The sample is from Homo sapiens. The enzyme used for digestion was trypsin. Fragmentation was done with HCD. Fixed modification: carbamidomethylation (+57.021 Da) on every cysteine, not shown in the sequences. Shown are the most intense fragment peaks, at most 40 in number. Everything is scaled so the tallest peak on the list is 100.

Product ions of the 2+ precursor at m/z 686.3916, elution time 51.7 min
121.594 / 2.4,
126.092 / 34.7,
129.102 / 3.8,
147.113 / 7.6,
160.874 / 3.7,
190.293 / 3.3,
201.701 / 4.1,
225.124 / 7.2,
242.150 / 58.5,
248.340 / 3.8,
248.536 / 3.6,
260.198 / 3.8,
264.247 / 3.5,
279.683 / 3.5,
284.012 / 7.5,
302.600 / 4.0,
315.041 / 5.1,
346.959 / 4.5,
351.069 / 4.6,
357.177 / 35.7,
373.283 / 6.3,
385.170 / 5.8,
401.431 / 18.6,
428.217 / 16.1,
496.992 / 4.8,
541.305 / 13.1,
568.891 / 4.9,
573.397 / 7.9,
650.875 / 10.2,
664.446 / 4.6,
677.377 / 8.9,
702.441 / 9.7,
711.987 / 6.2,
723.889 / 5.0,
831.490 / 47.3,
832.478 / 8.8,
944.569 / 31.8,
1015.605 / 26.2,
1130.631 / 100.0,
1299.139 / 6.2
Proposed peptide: (ac)-AKDALEESLLLK [very likely] or AK(ac)DALEESLLLK [long shot]
Localization is not certain.
Modifications: acetylation on the N-terminus
Calculated mass: 1370.7657 Da
Mass error: +2.1 ppm
Stretches of unproven order: A1-K2, S8-L9
Explained peaks (best match):
121.594 / 2.4 = ?,
126.092 / 34.7 = ?,
129.102 / 3.8 = y1-18,
147.113 / 7.6 = y1,
160.874 / 3.7 = ?,
190.293 / 3.3 = ?,
201.701 / 4.1 = ?,
225.124 / 7.2 = b2-17,
242.150 / 58.5 = b2,
248.340 / 3.8 = ?,
248.536 / 3.6 = ?,
260.198 / 3.8 = y2,
264.247 / 3.5 = ?,
279.683 / 3.5 = ?,
284.012 / 7.5 = ?,
302.600 / 4.0 = ?,
315.041 / 5.1 = ?,
346.959 / 4.5 = ?,
351.069 / 4.6 = ?,
357.177 / 35.7 = b3,
373.283 / 6.3 = y3,
385.170 / 5.8 = ?,
401.431 / 18.6 = ?,
428.217 / 16.1 = b4,
496.992 / 4.8 = ?,
541.305 / 13.1 = b5,
568.891 / 4.9 = ?,
573.397 / 7.9 = y5,
650.875 / 10.2 = ?,
664.446 / 4.6 = ?,
677.377 / 8.9 = precursor-18^2,
702.441 / 9.7 = y6,
711.987 / 6.2 = ?,
723.889 / 5.0 = ?,
831.490 / 47.3 = y7,
832.478 / 8.8 = ?,
944.569 / 31.8 = y8,
1015.605 / 26.2 = y9,
1130.631 / 100.0 = y10,
1299.139 / 6.2 = ?